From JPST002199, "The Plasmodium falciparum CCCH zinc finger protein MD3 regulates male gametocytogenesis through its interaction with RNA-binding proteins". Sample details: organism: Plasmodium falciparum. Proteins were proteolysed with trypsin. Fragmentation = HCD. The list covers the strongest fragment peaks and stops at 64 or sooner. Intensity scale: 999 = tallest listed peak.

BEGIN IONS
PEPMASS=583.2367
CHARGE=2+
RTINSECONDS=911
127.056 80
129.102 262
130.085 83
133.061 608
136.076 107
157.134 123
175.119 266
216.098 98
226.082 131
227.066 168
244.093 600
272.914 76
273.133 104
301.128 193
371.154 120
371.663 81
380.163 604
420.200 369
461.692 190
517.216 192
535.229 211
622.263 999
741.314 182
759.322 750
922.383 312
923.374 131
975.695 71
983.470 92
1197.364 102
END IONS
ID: DQYHSDMNR
Estimated confidence: 99%
Modifications: none
Formula: C46H68N16O18S
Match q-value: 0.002
Neutral mass: 1164.459 Da
Peptide ends: one end was not made by the enzyme
Fragment ions:
Imm-Y: 136.076
y1: 175.119
a2: 216.098
b2-H2O: 226.082
b2-NH3: 227.066
b2: 244.093
internal YH-CO: 273.133
internal YH: 301.128
y6-H2O^2: 371.154
y6^2: 380.163
y3: 420.200
y7^2: 461.692
y4-H2O: 517.216
y4: 535.229
y5: 622.263
y6-H2O: 741.314
y6: 759.322
y7: 922.383